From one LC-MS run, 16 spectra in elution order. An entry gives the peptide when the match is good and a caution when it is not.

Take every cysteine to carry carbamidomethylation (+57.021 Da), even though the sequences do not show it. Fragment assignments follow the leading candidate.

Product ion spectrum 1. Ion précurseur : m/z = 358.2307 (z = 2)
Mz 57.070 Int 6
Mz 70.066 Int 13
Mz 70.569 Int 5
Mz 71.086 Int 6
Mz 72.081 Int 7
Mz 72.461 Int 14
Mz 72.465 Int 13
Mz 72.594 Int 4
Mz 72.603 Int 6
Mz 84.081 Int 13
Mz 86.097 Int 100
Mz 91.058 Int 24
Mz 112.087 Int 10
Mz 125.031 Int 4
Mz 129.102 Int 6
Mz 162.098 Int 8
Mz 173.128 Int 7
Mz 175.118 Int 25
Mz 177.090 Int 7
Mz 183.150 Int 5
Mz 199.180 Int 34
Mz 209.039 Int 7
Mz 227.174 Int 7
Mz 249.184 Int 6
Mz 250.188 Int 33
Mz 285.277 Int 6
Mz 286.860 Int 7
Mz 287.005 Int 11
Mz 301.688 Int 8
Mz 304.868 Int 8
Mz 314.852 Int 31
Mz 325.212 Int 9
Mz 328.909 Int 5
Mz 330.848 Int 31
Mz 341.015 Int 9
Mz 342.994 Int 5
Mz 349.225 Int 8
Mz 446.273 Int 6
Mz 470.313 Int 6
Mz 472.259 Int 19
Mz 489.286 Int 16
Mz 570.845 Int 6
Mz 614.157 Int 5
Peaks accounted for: no assignments
Candidates, best first: unknown

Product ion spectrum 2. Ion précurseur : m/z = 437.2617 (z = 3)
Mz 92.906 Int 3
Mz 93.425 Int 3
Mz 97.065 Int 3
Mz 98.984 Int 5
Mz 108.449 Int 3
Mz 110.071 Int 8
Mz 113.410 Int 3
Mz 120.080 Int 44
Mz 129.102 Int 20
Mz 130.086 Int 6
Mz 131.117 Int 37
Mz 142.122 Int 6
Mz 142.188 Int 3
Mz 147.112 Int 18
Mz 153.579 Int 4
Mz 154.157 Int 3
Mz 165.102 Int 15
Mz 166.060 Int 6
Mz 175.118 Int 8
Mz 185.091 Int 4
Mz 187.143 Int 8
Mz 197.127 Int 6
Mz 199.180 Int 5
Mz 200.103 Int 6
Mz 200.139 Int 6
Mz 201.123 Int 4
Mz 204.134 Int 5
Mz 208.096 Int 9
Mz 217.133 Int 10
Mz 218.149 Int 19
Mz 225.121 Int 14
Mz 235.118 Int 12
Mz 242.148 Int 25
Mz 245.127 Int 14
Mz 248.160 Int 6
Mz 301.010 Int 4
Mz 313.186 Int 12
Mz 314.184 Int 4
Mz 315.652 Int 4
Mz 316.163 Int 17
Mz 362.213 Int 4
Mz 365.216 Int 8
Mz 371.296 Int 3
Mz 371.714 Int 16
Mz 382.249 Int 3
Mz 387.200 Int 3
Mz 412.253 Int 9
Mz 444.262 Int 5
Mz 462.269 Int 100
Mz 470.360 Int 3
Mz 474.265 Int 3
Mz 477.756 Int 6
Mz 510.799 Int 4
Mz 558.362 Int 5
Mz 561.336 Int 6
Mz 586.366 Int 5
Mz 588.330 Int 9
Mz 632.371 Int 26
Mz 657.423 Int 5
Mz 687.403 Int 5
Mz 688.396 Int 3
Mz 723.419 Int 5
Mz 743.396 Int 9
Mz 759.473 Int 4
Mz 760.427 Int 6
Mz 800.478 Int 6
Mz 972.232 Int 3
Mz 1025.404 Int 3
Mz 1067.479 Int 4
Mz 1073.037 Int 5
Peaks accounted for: no assignments
Candidates, best first: unassigned

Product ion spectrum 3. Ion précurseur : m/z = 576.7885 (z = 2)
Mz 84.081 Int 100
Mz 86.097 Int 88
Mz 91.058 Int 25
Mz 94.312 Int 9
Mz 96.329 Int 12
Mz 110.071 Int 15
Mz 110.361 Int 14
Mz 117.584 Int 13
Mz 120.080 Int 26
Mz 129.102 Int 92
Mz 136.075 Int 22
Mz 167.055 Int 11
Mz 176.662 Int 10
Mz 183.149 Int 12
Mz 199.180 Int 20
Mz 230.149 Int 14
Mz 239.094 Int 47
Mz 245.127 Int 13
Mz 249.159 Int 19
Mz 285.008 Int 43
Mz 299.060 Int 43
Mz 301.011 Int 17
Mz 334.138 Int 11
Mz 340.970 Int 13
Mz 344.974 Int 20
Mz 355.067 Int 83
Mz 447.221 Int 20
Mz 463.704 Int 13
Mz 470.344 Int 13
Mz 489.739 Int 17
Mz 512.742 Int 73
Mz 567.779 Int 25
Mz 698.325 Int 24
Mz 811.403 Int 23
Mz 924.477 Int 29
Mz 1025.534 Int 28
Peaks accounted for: no assignments
Candidates, best first: no reliable match

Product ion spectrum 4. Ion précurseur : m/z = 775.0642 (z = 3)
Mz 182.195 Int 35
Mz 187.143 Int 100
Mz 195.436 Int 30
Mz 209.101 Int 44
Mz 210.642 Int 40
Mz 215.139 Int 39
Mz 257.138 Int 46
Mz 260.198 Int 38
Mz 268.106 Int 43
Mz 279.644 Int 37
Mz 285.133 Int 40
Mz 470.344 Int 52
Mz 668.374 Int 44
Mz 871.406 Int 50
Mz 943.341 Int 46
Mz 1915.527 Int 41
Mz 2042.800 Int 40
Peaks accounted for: no assignments
Candidates, best first: unassigned

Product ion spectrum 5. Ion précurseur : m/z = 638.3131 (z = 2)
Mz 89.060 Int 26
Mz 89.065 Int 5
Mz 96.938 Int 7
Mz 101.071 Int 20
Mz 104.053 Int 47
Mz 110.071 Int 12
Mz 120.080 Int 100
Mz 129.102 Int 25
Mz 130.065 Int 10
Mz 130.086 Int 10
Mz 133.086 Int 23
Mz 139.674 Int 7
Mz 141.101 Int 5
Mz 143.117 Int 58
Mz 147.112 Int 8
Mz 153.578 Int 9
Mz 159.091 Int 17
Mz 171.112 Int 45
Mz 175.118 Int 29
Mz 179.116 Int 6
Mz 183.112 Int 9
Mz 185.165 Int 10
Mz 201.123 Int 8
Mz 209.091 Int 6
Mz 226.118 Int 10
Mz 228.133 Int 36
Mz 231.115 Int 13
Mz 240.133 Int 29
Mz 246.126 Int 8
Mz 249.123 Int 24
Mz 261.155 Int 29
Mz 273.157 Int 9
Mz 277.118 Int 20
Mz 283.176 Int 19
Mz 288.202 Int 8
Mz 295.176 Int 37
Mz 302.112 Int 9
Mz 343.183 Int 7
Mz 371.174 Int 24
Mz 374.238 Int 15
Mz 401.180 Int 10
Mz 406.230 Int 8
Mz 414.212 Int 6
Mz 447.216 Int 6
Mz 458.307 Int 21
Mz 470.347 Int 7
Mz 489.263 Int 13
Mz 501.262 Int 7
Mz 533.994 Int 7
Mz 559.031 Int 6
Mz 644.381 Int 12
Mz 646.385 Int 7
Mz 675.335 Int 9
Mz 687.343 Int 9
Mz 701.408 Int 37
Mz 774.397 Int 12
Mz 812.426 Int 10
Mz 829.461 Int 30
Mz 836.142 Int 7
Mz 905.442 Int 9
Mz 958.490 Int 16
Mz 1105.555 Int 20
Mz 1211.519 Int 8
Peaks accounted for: no assignments
Candidates, best first: unknown

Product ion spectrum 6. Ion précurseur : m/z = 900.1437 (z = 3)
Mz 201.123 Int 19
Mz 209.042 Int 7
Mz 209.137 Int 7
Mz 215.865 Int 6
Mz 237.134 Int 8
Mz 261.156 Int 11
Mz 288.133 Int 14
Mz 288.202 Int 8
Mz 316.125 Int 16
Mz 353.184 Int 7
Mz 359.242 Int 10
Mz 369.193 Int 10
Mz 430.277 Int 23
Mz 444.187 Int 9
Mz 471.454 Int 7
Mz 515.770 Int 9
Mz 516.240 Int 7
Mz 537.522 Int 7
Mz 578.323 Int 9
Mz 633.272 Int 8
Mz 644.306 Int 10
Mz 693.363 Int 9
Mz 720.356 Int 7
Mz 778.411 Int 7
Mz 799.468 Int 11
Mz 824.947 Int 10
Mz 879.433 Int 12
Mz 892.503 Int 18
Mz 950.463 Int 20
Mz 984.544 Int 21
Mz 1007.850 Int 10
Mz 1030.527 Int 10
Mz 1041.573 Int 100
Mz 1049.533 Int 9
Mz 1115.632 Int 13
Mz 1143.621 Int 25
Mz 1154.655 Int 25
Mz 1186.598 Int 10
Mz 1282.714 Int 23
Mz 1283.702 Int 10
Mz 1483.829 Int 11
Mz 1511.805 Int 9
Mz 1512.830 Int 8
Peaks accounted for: no assignments
Candidates, best first: no peptide assigned

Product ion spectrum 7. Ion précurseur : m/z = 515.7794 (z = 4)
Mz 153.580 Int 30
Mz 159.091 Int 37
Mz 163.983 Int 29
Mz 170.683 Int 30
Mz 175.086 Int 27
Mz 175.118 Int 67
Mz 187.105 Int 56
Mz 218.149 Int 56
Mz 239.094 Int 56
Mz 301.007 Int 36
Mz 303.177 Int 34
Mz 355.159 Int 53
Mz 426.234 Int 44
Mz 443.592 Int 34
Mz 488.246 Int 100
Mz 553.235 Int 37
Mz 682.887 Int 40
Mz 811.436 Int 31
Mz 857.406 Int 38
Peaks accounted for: no assignments
Candidates, best first: no peptide assigned

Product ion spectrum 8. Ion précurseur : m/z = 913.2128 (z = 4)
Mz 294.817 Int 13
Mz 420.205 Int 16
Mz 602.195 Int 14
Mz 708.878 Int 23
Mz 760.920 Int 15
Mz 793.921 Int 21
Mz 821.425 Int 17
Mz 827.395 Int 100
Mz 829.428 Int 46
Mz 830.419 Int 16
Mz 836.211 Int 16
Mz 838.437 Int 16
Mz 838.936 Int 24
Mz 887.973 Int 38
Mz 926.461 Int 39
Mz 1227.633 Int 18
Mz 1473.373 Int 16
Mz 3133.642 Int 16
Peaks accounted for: no assignments
Candidates, best first: unidentified

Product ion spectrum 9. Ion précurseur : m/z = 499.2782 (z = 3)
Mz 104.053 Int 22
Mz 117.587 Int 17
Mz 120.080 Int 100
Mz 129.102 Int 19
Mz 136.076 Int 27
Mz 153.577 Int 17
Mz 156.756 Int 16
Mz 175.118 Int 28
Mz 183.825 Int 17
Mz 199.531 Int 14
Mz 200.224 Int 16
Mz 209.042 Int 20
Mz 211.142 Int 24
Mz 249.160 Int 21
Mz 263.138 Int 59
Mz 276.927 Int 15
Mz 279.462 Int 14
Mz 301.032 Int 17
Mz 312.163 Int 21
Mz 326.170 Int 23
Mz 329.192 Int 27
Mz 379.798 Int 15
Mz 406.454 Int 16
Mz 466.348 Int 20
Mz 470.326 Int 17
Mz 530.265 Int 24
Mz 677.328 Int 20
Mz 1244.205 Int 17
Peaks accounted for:
- 175.118: y1
- 329.192: y3
- 530.265: y5
- 677.328: y6
- 312.163: y3-NH3
- 326.170: int(PLD)
- 120.080: immonium F
Candidates, best first:
#1 APLPLDVLFSNPGR (prob. 80%)
#2 none of these (prob. 20%)

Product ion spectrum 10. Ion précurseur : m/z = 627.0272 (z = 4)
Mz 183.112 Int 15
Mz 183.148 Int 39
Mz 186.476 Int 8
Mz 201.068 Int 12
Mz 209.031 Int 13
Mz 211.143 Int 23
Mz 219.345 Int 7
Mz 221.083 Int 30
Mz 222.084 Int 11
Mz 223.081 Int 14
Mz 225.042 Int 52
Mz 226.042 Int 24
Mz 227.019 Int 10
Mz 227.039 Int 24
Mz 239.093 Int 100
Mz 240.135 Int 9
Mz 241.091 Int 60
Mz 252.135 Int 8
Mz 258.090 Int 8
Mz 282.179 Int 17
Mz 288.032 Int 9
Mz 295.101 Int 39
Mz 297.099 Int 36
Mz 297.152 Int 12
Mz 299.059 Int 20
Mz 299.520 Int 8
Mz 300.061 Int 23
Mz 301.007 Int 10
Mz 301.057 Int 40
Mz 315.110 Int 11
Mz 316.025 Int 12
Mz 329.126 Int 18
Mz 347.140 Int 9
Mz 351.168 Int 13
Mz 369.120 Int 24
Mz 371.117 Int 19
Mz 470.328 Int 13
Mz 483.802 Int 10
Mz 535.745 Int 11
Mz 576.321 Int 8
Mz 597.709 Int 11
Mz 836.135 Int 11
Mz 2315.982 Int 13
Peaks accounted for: no assignments
Candidates, best first: no reliable match

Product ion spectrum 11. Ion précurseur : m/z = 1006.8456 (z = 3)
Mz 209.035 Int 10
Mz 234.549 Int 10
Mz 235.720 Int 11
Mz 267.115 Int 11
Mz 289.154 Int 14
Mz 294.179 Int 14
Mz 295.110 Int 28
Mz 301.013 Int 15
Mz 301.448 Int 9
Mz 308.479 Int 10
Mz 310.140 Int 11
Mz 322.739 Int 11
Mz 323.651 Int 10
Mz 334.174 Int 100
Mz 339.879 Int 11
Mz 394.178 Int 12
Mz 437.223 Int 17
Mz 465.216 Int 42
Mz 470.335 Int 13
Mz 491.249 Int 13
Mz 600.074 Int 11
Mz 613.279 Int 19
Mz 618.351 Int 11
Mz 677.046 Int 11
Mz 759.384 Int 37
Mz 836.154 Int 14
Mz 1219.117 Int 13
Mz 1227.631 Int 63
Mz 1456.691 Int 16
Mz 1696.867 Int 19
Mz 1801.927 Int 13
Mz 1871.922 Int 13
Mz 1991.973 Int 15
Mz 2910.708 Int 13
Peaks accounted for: no assignments
Candidates, best first: no peptide assigned

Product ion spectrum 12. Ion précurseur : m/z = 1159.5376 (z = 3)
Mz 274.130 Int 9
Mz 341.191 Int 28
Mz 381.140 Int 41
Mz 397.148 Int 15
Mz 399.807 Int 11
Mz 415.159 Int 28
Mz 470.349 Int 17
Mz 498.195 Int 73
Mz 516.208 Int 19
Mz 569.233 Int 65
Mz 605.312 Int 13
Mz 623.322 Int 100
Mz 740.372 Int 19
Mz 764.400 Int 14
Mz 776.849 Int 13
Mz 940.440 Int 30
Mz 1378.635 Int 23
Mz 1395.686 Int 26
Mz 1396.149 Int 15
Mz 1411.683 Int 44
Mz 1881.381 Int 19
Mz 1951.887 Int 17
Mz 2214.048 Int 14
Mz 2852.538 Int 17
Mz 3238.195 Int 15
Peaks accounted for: no assignments
Candidates, best first: not identified

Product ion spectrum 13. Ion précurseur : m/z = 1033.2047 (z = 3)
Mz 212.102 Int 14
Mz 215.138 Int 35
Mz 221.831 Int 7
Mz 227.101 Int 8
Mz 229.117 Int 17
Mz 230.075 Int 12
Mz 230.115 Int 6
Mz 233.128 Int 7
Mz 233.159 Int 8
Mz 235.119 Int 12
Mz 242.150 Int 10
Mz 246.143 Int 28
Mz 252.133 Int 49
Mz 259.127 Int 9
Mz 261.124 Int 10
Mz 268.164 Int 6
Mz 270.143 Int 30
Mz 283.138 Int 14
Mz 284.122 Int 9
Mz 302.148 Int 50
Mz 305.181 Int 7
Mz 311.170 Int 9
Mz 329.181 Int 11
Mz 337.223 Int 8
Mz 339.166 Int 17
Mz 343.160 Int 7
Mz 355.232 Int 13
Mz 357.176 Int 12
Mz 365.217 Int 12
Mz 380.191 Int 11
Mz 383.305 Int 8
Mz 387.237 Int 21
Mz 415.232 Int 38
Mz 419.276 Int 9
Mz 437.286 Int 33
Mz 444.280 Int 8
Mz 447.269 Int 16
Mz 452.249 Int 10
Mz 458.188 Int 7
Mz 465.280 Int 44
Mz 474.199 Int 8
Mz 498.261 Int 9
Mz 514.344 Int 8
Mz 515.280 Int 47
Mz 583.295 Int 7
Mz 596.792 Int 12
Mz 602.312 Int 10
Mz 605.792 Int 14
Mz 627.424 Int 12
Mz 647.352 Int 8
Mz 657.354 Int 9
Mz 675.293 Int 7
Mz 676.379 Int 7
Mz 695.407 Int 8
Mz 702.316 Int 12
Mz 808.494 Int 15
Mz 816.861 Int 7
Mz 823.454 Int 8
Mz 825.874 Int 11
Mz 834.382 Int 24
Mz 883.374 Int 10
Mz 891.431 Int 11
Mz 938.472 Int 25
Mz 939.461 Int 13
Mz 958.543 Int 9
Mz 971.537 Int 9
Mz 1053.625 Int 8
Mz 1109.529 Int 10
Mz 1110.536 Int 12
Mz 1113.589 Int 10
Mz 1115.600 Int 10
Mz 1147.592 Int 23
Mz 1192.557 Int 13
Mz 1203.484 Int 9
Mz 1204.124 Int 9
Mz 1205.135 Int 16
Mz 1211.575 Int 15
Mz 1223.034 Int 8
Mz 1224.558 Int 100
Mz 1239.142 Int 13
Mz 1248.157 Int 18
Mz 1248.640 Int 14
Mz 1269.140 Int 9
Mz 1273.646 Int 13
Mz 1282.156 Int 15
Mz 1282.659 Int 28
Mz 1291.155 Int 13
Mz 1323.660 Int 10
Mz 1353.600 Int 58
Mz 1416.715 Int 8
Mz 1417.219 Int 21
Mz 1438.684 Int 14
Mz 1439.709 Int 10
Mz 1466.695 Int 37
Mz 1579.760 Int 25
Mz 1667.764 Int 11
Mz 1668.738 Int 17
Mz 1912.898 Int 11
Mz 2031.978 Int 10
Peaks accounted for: no assignments
Candidates, best first: no peptide assigned

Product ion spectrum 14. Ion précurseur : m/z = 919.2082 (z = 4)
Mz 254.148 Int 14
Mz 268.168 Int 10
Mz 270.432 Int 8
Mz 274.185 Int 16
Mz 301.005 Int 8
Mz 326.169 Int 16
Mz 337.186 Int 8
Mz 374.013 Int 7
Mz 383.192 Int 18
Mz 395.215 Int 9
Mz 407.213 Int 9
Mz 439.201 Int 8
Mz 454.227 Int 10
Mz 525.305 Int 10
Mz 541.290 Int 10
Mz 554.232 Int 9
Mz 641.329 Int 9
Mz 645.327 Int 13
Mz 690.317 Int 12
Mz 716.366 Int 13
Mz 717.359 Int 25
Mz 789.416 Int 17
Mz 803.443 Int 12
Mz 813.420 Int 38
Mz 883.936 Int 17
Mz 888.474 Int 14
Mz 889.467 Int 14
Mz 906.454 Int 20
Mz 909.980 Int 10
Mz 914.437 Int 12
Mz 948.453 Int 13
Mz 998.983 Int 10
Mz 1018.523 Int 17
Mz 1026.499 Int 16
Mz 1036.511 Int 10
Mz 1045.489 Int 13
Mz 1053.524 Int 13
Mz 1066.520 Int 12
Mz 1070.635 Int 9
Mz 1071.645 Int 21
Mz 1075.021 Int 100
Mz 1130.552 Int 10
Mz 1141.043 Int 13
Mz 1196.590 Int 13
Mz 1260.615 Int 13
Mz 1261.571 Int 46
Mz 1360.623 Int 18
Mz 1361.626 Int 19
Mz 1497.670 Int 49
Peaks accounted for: no assignments
Candidates, best first: not identified

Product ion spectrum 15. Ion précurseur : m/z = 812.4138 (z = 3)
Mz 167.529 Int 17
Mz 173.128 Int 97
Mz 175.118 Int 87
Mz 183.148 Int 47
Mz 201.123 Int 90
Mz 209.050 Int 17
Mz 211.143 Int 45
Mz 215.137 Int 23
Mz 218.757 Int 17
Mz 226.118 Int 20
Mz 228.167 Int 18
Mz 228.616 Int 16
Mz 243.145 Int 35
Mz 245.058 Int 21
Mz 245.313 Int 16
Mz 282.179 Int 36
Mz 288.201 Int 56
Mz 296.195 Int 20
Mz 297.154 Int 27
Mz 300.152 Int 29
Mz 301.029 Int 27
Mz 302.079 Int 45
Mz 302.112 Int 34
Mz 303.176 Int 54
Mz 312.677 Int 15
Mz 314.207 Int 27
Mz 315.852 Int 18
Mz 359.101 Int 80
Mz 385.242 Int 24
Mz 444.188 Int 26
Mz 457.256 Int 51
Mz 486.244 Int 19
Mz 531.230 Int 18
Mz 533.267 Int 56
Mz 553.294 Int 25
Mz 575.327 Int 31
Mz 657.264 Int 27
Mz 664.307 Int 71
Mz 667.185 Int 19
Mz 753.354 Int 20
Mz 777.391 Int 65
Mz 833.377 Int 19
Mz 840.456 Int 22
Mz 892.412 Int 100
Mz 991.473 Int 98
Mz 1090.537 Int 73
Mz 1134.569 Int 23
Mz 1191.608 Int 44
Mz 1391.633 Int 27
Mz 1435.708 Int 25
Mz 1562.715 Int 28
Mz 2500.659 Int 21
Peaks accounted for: no assignments
Candidates, best first: no reliable match

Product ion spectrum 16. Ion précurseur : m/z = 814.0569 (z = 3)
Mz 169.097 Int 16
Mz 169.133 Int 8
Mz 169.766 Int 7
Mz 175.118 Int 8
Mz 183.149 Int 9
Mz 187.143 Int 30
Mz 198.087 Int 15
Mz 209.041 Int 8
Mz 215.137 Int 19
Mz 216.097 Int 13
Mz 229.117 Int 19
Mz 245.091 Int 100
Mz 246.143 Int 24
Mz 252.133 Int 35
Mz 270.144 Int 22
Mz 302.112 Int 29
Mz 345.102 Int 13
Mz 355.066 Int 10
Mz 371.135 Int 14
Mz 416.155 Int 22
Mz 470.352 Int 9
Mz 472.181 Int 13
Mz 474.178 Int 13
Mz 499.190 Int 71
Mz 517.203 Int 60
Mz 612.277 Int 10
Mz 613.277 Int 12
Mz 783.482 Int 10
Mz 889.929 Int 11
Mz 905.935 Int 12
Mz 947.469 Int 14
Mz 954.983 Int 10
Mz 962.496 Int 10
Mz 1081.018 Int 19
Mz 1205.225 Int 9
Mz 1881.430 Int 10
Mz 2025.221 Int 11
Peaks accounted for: no assignments
Candidates, best first: unidentified

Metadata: This sample is of Nitrospira moscoviensis origin. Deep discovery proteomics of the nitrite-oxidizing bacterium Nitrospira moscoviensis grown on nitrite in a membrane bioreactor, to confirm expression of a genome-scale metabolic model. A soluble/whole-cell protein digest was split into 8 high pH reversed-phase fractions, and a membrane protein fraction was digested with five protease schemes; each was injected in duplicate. Recorded for this sample: run type: fraction series; strain: M-1; genome: NZ_CP011801.1; material: cells; medium: NOB mineral salts medium with nitrite; setting: membrane bioreactor, steady state; extract: soluble protein fraction, high pH reversed-phase fractionated; fraction: high pH fraction 7. The proteins had been digested by trypsin. The mass spectrometer used for acquisition was Q Exactive.